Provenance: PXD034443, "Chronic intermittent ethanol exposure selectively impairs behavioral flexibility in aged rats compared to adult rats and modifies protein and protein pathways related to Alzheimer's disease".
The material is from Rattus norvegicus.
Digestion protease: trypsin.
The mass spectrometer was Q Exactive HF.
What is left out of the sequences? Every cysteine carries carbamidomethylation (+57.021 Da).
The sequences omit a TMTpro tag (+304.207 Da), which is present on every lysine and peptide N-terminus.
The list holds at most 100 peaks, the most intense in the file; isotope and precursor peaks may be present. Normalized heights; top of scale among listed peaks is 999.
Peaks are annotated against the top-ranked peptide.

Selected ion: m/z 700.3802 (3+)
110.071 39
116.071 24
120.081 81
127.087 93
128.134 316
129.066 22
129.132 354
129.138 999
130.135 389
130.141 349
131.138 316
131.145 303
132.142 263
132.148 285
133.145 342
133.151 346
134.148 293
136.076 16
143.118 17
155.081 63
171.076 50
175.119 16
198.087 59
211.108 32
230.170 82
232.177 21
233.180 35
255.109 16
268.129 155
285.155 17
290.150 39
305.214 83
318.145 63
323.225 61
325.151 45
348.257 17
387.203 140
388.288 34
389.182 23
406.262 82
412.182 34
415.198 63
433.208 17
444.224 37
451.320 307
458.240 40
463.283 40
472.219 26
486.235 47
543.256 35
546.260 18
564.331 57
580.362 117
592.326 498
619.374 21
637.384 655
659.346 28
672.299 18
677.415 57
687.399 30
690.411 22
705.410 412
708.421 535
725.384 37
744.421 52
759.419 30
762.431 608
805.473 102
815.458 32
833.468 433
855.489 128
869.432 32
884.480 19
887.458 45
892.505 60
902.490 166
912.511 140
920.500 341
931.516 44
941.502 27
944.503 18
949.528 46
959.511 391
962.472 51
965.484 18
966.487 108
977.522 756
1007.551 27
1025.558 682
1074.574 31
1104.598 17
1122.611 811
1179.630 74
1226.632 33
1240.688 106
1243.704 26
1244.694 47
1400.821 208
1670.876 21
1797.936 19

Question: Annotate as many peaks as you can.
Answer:
451.32  y1
580.36  y2
637.38  y3
708.42  y4
855.49  y5
912.51  y6
1025.56  y7
1122.61  y8
1179.63  y9
406.26  b1
463.28  b2
592.33  b3
705.41  b4
762.43  b5
833.47  b6
920.50  b7
977.52  b8
1074.57  b9
619.37  y3-H2O
690.41  y4-H2O
1007.55  y7-H2O
1104.60  y8-H2O
687.40  b4-H2O
744.42  b5-H2O
815.46  b6-H2O
902.49  b7-H2O
959.51  b8-H2O
1226.63  b11-H2O
564.33  a3
677.42  a4
805.47  a6
892.51  a7
949.53  a8
127.09  int(GP-CO)
129.07  int(GA)
155.08  int(GP)
171.08  int(P(ox)G)
211.11  int(PP(ox))
268.13  int(GPP(ox))
318.15  int(P(ox)GF)
325.15  int(GPP(ox)G)
389.18  int(P(ox)GFA)
415.20  int(PP(ox)GF)
486.24  int(PP(ox)GFA)
543.26  int(PP(ox)GFAG)
120.08  imm(F)
305.21  intact tag
128.13  tag reporter
129.13  tag reporter
129.14  tag reporter
130.14  tag reporter
130.14  tag reporter
131.14  tag reporter
131.15  tag reporter
132.14  tag reporter
132.15  tag reporter
133.15  tag reporter
133.15  tag reporter
134.15  tag reporter

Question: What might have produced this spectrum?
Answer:
  TGEIGASGPP(ox)GFAGEK | probable

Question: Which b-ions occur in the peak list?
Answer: b1, b2, b3, b4, b5, b6, b7, b8 and b9.

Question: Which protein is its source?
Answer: Collagen alpha-2(I) chain (Col1a2, P02466), residues 837 to 852.